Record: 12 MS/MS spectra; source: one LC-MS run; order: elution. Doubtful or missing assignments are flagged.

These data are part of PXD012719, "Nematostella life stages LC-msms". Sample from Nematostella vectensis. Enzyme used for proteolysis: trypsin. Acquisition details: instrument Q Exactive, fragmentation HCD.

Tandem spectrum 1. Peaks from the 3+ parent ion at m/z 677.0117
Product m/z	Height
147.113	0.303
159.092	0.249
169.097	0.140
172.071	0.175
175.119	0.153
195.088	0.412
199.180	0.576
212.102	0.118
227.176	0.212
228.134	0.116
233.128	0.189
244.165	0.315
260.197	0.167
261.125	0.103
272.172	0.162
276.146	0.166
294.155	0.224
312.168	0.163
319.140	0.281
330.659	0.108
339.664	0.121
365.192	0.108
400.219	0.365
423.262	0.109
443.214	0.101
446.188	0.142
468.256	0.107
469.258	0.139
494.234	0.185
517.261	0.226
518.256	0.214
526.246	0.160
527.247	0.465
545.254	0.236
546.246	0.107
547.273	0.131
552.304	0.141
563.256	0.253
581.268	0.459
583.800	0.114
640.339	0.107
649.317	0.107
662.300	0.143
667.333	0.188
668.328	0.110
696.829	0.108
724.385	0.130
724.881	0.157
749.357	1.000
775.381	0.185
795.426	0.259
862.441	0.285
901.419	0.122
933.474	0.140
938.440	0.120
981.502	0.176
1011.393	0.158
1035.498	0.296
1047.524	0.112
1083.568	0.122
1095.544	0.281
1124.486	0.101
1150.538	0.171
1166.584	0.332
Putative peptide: HGVAESPAIANWKDEYLK picked at isotope +1
Certainty: very strong
PTMs: none
Chemical formula: C92H138N24O28
Theoretical neutral mass: 2027.0112 Da
Species: Nematostella vectensis
Order not fixed by the main ion series: H1-G2
Fragment assignments: 147.113 is y1+, 159.092 is imm W, 169.097 is PA internal, 195.088 is b2+, 228.134 is GVA internal, 260.197 is y2+, 276.146 is b3-H2O+, 294.155 is b3+, 330.659 is b7-H2O++, 339.664 is b7++, 365.192 is b4+, 423.262 is y3+, 494.234 is b5+, 552.304 is y4+, 563.256 is b6-H2O+, 581.268 is b6+, 583.800 is y9++, 640.339 is y10++, 649.317 is y5-H2O+, 667.333 is y5+, 724.385 is y12++, 724.881 is y12++ 13C, 749.357 is b8+, 795.426 is y6+, 862.441 is b9+, 933.474 is b10+, 981.502 is y7+, 1047.524 is b11+, 1095.544 is y8+, 1166.584 is y9+

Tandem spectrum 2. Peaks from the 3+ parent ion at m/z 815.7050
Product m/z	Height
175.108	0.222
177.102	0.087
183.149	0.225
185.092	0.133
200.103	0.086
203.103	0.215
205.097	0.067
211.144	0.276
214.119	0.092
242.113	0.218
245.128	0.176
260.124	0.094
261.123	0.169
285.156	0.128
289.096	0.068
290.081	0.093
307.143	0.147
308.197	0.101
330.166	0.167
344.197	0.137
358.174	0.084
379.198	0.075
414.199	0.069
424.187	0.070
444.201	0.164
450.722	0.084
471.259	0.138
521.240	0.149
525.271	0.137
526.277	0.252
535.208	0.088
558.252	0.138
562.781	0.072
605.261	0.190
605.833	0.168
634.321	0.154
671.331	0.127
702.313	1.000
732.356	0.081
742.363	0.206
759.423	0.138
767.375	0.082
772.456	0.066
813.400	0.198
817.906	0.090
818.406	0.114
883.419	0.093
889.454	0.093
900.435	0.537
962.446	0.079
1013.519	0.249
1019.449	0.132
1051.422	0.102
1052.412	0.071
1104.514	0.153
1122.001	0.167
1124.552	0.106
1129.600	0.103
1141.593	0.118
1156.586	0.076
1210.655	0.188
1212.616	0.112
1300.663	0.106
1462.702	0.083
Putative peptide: TTGFDC[Carbamidomethyl]QTASYAQLSAAINHC[Carbamidomethyl]K picked at isotope +1
Certainty: very strong
PTMs: carbamidomethylation on C6 and carbamidomethylation on C21
Chemical formula: C102H158N30O36S2
Theoretical neutral mass: 2443.0896 Da
Species: Nematostella vectensis
Order not fixed by the main ion series: D5-Q7, S10-Y11, C21-K22
Fragment assignments: 175.108 is a2+, 185.092 is b2-H2O+, 203.103 is b2+, 242.113 is b3-H2O+, 260.124 is b3+, 307.143 is y2+, 444.201 is y3+, 450.722 is y8++, 558.252 is y4+, 562.781 is y10-NH3++, 671.331 is y5+, 742.363 is y6+, 767.375 is y14++, 813.400 is y7+, 817.906 is y15++, 818.406 is y15++ 13C, 883.419 is y8-NH3+, 900.435 is y8+, 1013.519 is y9+, 1019.449 is y18++, 1051.422 is b10-H2O+, 1052.412 is b10-NH3+, 1124.552 is y10-NH3+, 1141.593 is y10+, 1212.616 is y11+, 1462.702 is y13+

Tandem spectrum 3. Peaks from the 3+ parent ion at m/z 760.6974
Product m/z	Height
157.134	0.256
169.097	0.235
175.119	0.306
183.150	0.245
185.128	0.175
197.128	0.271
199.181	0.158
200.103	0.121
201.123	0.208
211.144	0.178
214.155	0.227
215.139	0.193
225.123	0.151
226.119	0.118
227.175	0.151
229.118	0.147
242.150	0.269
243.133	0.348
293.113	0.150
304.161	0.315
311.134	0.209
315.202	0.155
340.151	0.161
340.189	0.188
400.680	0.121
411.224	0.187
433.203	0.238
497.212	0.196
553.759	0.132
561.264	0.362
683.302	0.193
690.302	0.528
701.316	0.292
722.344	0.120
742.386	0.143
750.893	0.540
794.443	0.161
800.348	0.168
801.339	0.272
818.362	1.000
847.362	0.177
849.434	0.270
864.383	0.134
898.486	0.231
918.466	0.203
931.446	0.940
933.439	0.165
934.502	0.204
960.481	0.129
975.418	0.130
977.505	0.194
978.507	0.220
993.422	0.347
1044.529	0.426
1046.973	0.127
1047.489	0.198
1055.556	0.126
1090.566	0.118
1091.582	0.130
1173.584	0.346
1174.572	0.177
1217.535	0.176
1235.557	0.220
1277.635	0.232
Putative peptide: QAQASSQYELEILQEQEER picked at isotope +1
Certainty: very strong
PTMs: none
Chemical formula: C95H151N27O38
Theoretical neutral mass: 2278.0713 Da
Species: Nematostella vectensis
Order not fixed by the main ion series: Q1-A2, Q3-Q7
Fragment assignments: 175.119 is y1+, 199.181 is IL-CO internal, 200.103 is b2+, 214.155 is LQ-CO internal, 215.139 is EL-CO internal, 225.123 is EL-H2O internal, 227.175 is IL internal, 242.150 is LQ internal, 243.133 is EL internal, 293.113 is YE internal, 304.161 is y2+, 311.134 is b3-NH3+, 400.680 is y6-H2O++, 433.203 is y3+, 561.264 is y4+, 683.302 is b7-H2O+, 690.302 is y5+, 701.316 is b7+, 800.348 is y6-H2O+, 801.339 is y6-NH3+, 818.362 is y6+, 847.362 is b8-NH3+, 864.383 is b8+, 931.446 is y7+, 975.418 is b9-H2O+, 993.422 is b9+, 1044.529 is y8+, 1173.584 is y9+, 1217.535 is b11-H2O+, 1235.557 is b11+

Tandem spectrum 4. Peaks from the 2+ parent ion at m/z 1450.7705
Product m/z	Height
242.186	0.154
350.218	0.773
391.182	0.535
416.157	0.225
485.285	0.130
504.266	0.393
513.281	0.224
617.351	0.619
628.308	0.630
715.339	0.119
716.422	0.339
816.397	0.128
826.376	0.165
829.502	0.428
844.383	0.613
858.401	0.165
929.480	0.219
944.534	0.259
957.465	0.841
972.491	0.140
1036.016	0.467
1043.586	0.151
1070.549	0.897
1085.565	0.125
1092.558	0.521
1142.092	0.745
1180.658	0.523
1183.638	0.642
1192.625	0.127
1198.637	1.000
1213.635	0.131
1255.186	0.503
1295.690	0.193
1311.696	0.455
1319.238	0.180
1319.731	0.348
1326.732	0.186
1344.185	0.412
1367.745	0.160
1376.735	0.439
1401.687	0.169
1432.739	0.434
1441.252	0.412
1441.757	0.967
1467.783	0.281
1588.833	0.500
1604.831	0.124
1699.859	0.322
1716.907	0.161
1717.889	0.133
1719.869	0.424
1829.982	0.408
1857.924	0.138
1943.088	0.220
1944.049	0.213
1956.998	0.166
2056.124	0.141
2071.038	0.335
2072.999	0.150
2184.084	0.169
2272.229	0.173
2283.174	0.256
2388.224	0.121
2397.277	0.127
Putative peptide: IVHYDSELLLQGVHDHVDIVLLKDE picked at isotope +1
Certainty: very strong
PTMs: none
Chemical formula: C131H207N33O41
Theoretical neutral mass: 2898.5127 Da
Species: Nematostella vectensis
Order not fixed by the main ion series: I1-V2, G12-V13
Fragment assignments: 242.186 is LK internal, 350.218 is b3+, 391.182 is y3+, 416.157 is HYD internal, 485.285 is a4+, 504.266 is y4+, 513.281 is b4+, 617.351 is y5+, 628.308 is b5+, 715.339 is b6+, 716.422 is y6+, 826.376 is b7-H2O+, 829.502 is y7+, 844.383 is b7+, 944.534 is y8+, 957.465 is b8+, 1036.016 is b18++, 1043.586 is y9+, 1070.549 is b9+, 1092.558 is b19++, 1142.092 is b20++, 1180.658 is y10+, 1183.638 is b10+, 1198.637 is b21++, 1255.186 is b22++, 1295.690 is y11+, 1311.696 is b11+, 1319.238 is b23++, 1319.731 is b23++ 13C, 1344.185 is y23++, 1367.745 is b24-H2O++, 1376.735 is b24++, 1432.739 is y12+, 1441.252 is precursor-H2O++, 1441.757 is precursor-NH3++, 1467.783 is b13+, 1588.833 is y14+, 1604.831 is b14+, 1699.859 is y15-NH3+, 1716.907 is y15+, 1719.869 is b15+, 1829.982 is y16+, 2056.124 is y18+, 2071.038 is b18+, 2184.084 is b19+, 2272.229 is y20+, 2283.174 is b20+

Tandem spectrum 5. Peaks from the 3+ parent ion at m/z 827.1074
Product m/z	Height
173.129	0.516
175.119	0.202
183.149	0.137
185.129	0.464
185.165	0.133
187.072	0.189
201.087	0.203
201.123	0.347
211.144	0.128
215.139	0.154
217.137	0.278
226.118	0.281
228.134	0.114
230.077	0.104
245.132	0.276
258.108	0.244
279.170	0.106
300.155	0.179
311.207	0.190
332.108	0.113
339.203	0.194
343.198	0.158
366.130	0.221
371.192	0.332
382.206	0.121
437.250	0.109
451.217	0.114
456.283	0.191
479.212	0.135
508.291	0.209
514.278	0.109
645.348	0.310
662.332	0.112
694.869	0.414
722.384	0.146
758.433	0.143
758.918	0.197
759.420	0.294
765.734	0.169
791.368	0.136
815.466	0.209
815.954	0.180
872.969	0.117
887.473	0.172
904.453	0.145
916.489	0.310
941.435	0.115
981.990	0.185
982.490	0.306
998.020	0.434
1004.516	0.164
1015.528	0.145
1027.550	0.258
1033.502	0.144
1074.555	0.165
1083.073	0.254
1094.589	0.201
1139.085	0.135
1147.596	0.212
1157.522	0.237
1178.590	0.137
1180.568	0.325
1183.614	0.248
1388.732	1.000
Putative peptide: IAEGLYSDLKPLYQELHAYVR picked at isotope +1
Certainty: very strong
PTMs: none
Chemical formula: C115H176N28O33
Theoretical neutral mass: 2477.2955 Da
Order not fixed by the main ion series: I1-A2, P11-L12, Y19-V20
Fragment assignments: 175.119 is y1+, 183.149 is PL-CO internal, 185.129 is b2+, 187.072 is EG internal, 201.087 is AE internal, 211.144 is PL internal, 258.108 is QE internal, 300.155 is EGL internal, 343.198 is a4+, 366.130 is YSD internal, 371.192 is b4+, 437.250 is y3+, 479.212 is LYSD internal, 508.291 is y4+, 645.348 is y5+, 694.869 is y11++, 722.384 is y18+++, 758.433 is y6+, 758.918 is y12++, 759.420 is y12++ 13C, 815.466 is y13++, 872.969 is y14++, 887.473 is y7+, 916.489 is y15++, 998.020 is y16++, 1015.528 is y8+, 1074.555 is y18-NH3++, 1083.073 is y18++, 1139.085 is y19-NH3++, 1147.596 is y19++, 1178.590 is y9+, 1388.732 is y11+

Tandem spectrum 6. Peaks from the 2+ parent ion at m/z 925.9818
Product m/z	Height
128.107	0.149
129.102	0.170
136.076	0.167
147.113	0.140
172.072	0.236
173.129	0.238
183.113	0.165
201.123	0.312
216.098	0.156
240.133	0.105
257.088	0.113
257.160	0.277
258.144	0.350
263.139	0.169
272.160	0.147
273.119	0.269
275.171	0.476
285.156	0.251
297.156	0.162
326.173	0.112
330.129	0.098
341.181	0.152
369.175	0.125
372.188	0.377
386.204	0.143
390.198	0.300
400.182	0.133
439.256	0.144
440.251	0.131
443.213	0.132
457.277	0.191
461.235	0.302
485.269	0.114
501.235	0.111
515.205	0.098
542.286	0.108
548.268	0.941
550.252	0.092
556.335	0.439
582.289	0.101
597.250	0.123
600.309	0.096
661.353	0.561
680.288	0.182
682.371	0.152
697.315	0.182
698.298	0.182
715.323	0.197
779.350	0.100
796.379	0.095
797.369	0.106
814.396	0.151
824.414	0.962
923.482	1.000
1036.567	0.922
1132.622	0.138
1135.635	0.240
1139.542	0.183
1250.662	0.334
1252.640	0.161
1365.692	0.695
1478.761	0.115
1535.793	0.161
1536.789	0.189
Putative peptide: VTNGLDDVIVYLSADQK picked at isotope +1
Certainty: very strong
PTMs: none
Chemical formula: C81H132N20O29
Theoretical neutral mass: 1848.9469 Da
Species: Nematostella vectensis
Order not fixed by the main ion series: V1-T2
Fragment assignments: 129.102 is y1-H2O+, 136.076 is imm Y, 147.113 is y1+, 172.072 is NG internal, 173.129 is a2+, 183.113 is b2-H2O+, 201.123 is b2+, 216.098 is TN internal, 257.160 is y2-H2O+, 258.144 is y2-NH3+, 263.139 is VY internal, 272.160 is LSA internal, 273.119 is TNG internal, 275.171 is y2+, 285.156 is NGL internal, 297.156 is b3-H2O+, 330.129 is DDV internal, 372.188 is b4+, 386.204 is TNGL internal, 390.198 is y3+, 400.182 is NGLD internal, 443.213 is LDDV internal, 457.277 is a5+, 461.235 is y4+, 485.269 is b5+, 548.268 is y5+, 582.289 is b6-H2O+, 661.353 is y6+, 697.315 is b7-H2O+, 698.298 is b7-NH3+, 715.323 is b7+, 796.379 is b8-H2O+, 797.369 is b8-NH3+, 814.396 is b8+, 824.414 is y7+, 923.482 is y8+, 1036.567 is y9+, 1135.635 is y10+, 1250.662 is y11+, 1365.692 is y12+, 1478.761 is y13+, 1535.793 is y14+, 1536.789 is y14+ 13C

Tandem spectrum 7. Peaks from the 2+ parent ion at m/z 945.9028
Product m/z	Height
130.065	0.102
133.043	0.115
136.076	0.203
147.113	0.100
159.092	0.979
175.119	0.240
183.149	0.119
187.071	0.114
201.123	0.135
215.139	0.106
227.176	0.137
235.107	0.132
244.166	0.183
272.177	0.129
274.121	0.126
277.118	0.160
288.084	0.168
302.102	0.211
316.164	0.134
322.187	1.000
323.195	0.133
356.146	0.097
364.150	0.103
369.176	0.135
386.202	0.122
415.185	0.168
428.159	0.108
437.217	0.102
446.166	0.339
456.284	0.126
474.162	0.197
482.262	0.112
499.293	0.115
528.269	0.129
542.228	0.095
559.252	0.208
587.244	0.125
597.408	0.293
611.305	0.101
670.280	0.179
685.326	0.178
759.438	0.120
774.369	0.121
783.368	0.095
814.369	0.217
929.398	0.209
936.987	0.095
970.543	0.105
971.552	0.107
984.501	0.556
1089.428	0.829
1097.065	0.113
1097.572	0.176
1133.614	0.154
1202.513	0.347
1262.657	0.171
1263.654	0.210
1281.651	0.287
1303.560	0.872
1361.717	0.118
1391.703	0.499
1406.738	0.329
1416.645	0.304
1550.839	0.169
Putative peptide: GDDWLTIC[Carbamidomethyl]DETFDFR picked at isotope +1
Certainty: very strong
PTMs: carbamidomethylation on C8
Chemical formula: C83H116N20O29S
Theoretical neutral mass: 1888.7938 Da
Species: Nematostella vectensis
Order not fixed by the main ion series: G1-D3, T11-F12
Fragment assignments: 133.043 is imm C(cam), 159.092 is imm W, 175.119 is y1+, 215.139 is LT internal, 274.121 is IC[Carbamidomethyl] internal, 288.084 is b3+, 322.187 is y2+, 364.150 is TFD internal, 437.217 is y3+, 446.166 is a4+, 474.162 is b4+, 559.252 is a5+, 587.244 is b5+, 670.280 is b6-H2O+, 685.326 is y5+, 783.368 is b7-H2O+, 814.369 is y6+, 929.398 is y7+, 1089.428 is y8+, 1202.513 is y9+, 1303.560 is y10+, 1416.645 is y11+

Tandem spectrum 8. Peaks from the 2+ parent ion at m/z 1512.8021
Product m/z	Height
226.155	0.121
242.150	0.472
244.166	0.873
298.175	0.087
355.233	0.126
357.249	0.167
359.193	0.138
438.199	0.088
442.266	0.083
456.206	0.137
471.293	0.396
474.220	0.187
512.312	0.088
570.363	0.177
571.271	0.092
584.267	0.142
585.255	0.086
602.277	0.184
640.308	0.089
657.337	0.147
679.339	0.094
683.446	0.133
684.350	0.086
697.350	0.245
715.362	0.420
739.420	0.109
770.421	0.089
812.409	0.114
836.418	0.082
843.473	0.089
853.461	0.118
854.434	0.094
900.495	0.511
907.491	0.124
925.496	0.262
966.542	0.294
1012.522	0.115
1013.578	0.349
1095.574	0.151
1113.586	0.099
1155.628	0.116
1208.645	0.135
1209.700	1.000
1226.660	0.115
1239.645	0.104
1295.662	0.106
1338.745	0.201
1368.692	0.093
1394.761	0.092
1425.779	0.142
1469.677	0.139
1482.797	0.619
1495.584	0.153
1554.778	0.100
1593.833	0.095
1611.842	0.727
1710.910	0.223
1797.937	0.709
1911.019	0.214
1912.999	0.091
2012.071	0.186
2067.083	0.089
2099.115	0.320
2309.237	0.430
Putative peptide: LQISGSEPISTLSVEGSEPVLGC[Carbamidomethyl]LVNIPK picked at isotope +1
Certainty: very strong
PTMs: carbamidomethylation on C23
Chemical formula: C132H223N33O45S
Theoretical neutral mass: 3022.5897 Da
Species: Nematostella vectensis
Order not fixed by the main ion series: L1-Q2, G5-E7, P19-V20, P28-K29
Fragment assignments: 226.155 is y2-H2O+, 242.150 is b2+, 244.166 is y2+, 298.175 is PIS internal, 355.233 is b3+, 357.249 is y3+, 442.266 is b4+, 471.293 is y4+, 570.363 is y5+, 683.446 is y6+, 697.350 is b7-H2O+, 715.362 is b7+, 812.409 is b8+, 843.473 is y7+, 900.495 is y8+, 907.491 is b9-H2O+, 925.496 is b9+, 1012.522 is b10+, 1013.578 is y9+, 1095.574 is b11-H2O+, 1113.586 is b11+, 1208.645 is b12-H2O+, 1209.700 is y11+, 1226.660 is b12+, 1338.745 is y12+, 1394.761 is b14-H2O+, 1425.779 is y13+, 1482.797 is y14+, 1593.833 is y15-H2O+, 1611.842 is y15+, 1710.910 is y16+, 1797.937 is y17+, 1911.019 is y18+, 2012.071 is y19+, 2099.115 is y20+, 2309.237 is y22+

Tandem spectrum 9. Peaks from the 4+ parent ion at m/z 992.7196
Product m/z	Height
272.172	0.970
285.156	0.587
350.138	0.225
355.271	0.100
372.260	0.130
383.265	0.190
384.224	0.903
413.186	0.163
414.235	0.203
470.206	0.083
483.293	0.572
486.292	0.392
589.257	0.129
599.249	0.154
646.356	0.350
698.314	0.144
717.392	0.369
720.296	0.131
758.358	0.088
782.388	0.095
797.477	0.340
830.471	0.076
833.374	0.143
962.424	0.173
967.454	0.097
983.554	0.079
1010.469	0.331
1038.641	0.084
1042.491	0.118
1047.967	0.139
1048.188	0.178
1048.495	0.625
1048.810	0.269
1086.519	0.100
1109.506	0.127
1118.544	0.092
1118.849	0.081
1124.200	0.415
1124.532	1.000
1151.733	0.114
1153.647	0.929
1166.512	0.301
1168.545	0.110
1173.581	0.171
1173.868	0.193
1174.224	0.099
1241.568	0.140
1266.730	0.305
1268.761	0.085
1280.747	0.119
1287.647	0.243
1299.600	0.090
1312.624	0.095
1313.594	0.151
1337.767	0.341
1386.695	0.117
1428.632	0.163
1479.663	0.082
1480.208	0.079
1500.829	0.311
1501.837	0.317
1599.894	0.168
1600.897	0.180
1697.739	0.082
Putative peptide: unassigned

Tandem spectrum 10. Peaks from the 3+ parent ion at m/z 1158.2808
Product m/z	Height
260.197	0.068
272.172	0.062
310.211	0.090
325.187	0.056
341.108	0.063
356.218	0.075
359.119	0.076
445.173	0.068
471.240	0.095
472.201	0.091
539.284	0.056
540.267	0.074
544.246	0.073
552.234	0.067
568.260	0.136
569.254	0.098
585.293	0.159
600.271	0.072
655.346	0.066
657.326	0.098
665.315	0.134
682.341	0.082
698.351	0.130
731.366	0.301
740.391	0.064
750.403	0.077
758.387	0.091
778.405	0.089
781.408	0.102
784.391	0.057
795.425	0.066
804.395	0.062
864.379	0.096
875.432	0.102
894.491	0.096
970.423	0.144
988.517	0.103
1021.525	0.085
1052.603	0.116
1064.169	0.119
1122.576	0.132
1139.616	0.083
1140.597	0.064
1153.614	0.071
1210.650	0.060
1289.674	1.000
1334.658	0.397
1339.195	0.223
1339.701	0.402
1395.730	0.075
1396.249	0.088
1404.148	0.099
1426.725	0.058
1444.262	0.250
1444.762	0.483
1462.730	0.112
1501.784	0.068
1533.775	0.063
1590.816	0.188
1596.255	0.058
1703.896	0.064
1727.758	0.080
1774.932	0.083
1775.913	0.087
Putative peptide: IIEDNPIVPTMDVLFAIGAKPDTPTSTFNNIK picked at isotope +1
Certainty: strong
PTMs: none
Chemical formula: C157H251N37O49S
Theoretical neutral mass: 3470.8007 Da
Species: Nematostella vectensis
Order not fixed by the main ion series: I1-E3, P9-F15, A19-K20, P21-D22, P24-N30, I31-K32
Fragment assignments: 260.197 is y2+, 310.211 is PIV internal, 325.187 is NPI internal, 341.108 is EDN-H2O internal, 356.218 is b3+, 359.119 is EDN internal, 445.173 is PTMD internal, 471.240 is b4+, 472.201 is IEDN internal, 544.246 is PTMDV internal, 568.260 is b5-NH3+, 585.293 is b5+, 657.326 is PTMDVL internal, 665.315 is b6-NH3+, 682.341 is b6+, 758.387 is y14-H2O++, 778.405 is b7-NH3+, 795.425 is b7+, 894.491 is b8+, 1021.525 is y9+, 1122.576 is y10+, 1289.674 is y24++, 1334.658 is y12+, 1339.195 is y25++, 1339.701 is y25++ 13C, 1395.730 is y26++, 1444.262 is y27++, 1444.762 is y13-H2O+, 1533.775 is y14+, 1590.816 is y15+, 1703.896 is y16+, 1774.932 is y17+

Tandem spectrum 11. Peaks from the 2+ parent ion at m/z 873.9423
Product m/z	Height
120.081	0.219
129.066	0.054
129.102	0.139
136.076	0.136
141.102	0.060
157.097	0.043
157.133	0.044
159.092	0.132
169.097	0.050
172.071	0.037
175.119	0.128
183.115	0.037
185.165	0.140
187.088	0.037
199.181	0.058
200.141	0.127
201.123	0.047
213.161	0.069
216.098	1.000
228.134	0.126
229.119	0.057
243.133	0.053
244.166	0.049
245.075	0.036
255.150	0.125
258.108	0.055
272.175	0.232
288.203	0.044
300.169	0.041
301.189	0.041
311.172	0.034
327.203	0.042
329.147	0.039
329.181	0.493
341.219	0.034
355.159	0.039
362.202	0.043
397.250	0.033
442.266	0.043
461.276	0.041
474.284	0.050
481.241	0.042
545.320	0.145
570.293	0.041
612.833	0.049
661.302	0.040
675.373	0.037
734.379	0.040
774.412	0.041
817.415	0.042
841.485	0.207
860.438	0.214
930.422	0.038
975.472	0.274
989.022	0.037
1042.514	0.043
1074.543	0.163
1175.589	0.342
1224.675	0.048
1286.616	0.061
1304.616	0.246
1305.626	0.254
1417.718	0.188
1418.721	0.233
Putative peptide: TNILETVDWEAWLR picked at isotope +1
Certainty: strong
PTMs: none
Chemical formula: C80H120N20O24
Theoretical neutral mass: 1744.8784 Da
Order not fixed by the main ion series: T1-N2, W9-E10
Fragment assignments: 159.092 is imm W, 175.119 is y1+, 183.115 is TV-H2O internal, 200.141 is NI-CO internal, 201.123 is TV internal, 216.098 is b2+, 228.134 is NI internal, 243.133 is LE internal, 272.175 is WL-CO internal, 288.203 is y2+, 300.169 is WL internal, 301.189 is a3+, 311.172 is b3-H2O+, 329.181 is b3+, 341.219 is NIL internal, 442.266 is b4+, 474.284 is y3+, 545.320 is y4+, 860.438 is y6+, 975.472 is y7+, 1074.543 is y8+, 1175.589 is y9+, 1286.616 is y10-H2O+, 1304.616 is y10+, 1305.626 is y10+ 13C, 1417.718 is y11+, 1418.721 is y11+ 13C

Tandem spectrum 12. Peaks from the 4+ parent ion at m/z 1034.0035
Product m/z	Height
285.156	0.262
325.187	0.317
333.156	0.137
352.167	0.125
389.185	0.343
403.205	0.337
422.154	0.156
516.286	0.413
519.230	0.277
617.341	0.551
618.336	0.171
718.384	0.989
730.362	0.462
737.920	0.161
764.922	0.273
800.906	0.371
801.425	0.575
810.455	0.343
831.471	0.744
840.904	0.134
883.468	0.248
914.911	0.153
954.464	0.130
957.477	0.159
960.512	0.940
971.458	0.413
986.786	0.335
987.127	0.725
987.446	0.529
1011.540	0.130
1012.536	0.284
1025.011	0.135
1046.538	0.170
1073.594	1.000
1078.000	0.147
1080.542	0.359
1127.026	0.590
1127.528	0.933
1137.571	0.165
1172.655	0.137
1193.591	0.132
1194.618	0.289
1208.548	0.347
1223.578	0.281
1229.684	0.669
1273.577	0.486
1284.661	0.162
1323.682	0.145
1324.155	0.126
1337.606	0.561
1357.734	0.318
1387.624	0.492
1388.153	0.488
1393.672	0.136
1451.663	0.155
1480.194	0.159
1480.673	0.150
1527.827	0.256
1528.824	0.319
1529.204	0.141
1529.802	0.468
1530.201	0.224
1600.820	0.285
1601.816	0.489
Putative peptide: KN[Deamidated]GEEWLVTMSDTEAHIPDVYEEVQGVIEITTLNNR picked at isotope +2
Certainty: moderate
Other contenders: KNGEEWLVTMSDTEAHIPDVYEEVQGVIEITTLNNR picked at isotope +3 (very weak)
Species: Nematostella vectensis
Fragment assignments (best match): 285.156 is VQG internal, 403.205 is y3+, 422.154 is YEE internal, 516.286 is y4+, 617.341 is y5+, 718.384 is y6+, 831.471 is y7+, 957.477 is b8+, 960.512 is y8+, 987.127 is b26+++, 1046.538 is y18++, 1073.594 is y9+, 1078.000 is b19++, 1127.528 is b20++, 1172.655 is y10+, 1229.684 is y11+, 1273.577 is b22++, 1357.734 is y12+, 1387.624 is b24++, 1451.663 is b25++, 1480.194 is b26++